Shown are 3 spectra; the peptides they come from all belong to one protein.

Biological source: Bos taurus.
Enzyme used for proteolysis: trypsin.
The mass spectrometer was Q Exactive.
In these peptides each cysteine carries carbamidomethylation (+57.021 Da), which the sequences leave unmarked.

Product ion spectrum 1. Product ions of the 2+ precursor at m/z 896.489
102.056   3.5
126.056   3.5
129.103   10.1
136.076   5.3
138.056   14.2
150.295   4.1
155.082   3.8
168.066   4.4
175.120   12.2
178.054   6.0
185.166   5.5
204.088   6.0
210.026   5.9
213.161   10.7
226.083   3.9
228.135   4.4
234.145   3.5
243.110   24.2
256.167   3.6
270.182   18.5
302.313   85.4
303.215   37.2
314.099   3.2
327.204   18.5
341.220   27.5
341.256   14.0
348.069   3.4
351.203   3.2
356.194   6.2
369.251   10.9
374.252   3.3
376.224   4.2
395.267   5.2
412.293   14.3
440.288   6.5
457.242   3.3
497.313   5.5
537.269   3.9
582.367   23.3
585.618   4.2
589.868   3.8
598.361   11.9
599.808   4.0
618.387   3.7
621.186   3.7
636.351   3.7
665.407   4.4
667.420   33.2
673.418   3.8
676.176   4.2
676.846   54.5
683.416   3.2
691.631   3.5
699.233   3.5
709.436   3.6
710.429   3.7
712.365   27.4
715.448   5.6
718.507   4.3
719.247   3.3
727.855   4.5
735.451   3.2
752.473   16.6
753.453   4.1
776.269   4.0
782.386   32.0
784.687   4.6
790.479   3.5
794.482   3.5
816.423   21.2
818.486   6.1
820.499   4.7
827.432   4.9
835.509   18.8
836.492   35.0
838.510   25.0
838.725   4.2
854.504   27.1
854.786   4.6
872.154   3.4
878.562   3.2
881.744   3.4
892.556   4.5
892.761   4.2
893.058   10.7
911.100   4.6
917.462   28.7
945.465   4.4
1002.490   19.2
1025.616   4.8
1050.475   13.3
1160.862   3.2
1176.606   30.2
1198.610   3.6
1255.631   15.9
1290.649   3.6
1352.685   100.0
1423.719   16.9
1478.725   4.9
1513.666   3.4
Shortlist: {"LVGVAPGPVGEPVDSDKR": "99%"}
Marked peaks:
175.120  y1
303.215  y2
816.423  y7
945.465  y8
1002.490  y9
1198.610  y11
599.808  y11 2+
1255.631  y12
1352.685  y13
676.846  y13 2+
1423.719  y14
712.365  y14 2+
213.161  b2
270.182  b3
369.251  b4
440.288  b5
790.479  b9
185.166  a2
341.256  a4
412.293  a5
228.135  internal GVA
256.167  internal VGV
327.204  internal VGVA
351.203  internal PGPV
537.269  internal PGPVGE
102.056  immonium E

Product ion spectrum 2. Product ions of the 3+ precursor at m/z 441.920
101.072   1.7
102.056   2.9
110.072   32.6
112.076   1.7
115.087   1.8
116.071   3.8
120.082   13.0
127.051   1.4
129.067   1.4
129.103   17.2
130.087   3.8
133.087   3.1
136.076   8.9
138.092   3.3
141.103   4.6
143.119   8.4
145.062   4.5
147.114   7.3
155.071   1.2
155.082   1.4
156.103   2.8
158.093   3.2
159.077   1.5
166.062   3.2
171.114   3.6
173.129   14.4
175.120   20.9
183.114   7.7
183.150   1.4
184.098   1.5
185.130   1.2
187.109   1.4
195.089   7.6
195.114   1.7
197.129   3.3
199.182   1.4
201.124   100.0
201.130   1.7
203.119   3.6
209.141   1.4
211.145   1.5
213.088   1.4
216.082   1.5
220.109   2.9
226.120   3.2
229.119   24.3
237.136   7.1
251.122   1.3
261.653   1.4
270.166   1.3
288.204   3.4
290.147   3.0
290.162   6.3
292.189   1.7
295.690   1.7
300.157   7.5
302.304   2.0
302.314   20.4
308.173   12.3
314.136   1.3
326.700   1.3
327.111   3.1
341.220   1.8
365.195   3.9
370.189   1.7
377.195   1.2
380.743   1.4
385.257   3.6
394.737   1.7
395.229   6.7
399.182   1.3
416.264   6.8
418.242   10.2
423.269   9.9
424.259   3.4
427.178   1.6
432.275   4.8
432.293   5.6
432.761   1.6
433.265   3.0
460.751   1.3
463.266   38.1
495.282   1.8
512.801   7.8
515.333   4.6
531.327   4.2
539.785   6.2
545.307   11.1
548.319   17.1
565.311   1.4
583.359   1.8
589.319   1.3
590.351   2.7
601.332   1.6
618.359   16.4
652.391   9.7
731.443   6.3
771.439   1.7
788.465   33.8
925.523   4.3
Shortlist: {"DLAVHGISIKDR": "99%"}
Marked peaks:
175.120  y1
290.147  y2
418.242  y3
531.327  y4
618.359  y5
731.443  y6
788.465  y7
394.737  y7 2+
925.523  y8
463.266  y8 2+
512.801  y9 2+
548.319  y10 2+
229.119  b2
300.157  b3
158.093  y1-NH3
601.332  y5-NH3
771.439  y7-NH3
201.124  a2
143.119  internal AV-CO
171.114  internal AV
185.130  internal LA
195.089  internal HG
209.141  internal VH-CO
237.136  internal VH
308.173  internal AVH
365.195  internal AVHG
110.072  immonium H

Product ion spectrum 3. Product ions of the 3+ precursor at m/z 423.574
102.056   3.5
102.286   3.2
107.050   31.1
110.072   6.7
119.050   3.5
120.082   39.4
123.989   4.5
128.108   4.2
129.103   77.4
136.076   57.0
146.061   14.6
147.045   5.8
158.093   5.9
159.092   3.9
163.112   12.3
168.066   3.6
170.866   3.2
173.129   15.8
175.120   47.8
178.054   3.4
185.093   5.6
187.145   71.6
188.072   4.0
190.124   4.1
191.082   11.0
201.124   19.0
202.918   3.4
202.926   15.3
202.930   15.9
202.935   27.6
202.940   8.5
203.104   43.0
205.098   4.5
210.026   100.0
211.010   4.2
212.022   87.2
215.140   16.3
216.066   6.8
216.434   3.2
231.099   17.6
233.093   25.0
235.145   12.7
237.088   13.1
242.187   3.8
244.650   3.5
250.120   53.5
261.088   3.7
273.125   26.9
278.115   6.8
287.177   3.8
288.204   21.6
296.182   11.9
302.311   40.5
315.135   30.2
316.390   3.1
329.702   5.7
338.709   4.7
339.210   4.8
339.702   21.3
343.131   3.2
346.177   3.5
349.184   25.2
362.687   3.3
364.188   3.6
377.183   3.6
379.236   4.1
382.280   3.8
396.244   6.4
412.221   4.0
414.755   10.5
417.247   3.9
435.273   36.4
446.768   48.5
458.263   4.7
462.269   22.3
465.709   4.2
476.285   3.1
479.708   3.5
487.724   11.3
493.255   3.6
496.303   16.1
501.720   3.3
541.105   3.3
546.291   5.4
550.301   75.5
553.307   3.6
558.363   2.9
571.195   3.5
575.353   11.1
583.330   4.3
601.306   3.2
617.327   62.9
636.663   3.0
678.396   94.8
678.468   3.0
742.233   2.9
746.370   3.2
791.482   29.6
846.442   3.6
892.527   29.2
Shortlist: {"NYVTIKDFLR": "99%"}
Marked peaks:
175.120  y1
288.204  y2
435.273  y3
550.301  y4
678.396  y5
339.702  y5 2+
791.482  y6
396.244  y6 2+
892.527  y7
446.768  y7 2+
496.303  y8 2+
278.115  b2
377.183  b3
158.093  y1-NH3
261.088  b2-NH3
250.120  a2
349.184  a3
346.177  internal YVT-H2O
364.188  internal YVT
458.263  internal TIKD
120.082  immonium F
136.076  immonium Y

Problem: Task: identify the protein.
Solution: Cysteine--tRNA ligase, mitochondrial (CARS2, Q2KIF8).

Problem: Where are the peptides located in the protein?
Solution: LVGVAPGPVGEPVDSDKR (199-216), NYVTIKDFLR (316-325), DLAVHGISIKDR (524-535).

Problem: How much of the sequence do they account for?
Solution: They cover 40 of 555 residues (7%).